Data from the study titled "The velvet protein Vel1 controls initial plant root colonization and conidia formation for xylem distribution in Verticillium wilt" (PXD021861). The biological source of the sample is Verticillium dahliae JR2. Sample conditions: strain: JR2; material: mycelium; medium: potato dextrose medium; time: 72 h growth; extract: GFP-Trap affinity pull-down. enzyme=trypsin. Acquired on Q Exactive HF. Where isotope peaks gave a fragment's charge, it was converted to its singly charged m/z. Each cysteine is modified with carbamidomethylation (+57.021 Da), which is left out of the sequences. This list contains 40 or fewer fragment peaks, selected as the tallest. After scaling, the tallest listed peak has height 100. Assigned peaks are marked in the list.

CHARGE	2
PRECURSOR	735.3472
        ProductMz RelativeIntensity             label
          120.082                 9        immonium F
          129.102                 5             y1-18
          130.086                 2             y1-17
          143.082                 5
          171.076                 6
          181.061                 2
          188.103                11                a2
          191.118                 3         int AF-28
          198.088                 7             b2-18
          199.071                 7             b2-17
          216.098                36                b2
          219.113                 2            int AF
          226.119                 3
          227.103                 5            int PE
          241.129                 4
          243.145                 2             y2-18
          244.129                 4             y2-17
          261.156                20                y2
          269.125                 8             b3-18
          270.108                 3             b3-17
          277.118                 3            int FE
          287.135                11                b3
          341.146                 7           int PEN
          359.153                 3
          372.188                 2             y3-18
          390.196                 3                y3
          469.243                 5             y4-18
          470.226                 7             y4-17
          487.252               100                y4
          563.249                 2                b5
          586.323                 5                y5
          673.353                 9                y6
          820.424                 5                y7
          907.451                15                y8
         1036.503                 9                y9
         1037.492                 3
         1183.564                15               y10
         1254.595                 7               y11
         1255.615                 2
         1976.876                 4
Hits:
1. NTAFESFSVPENK	near certain, 99%
Modified residues: none
Calculated monoisotopic mass: 1468.6834 Da
Precursor mass error: -2.4 ppm
Share of listed intensity explained: 91%
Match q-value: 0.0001
Measured neutral mass: 1468.680 Da
Stretches of unproven order: N1-T2, N12-K13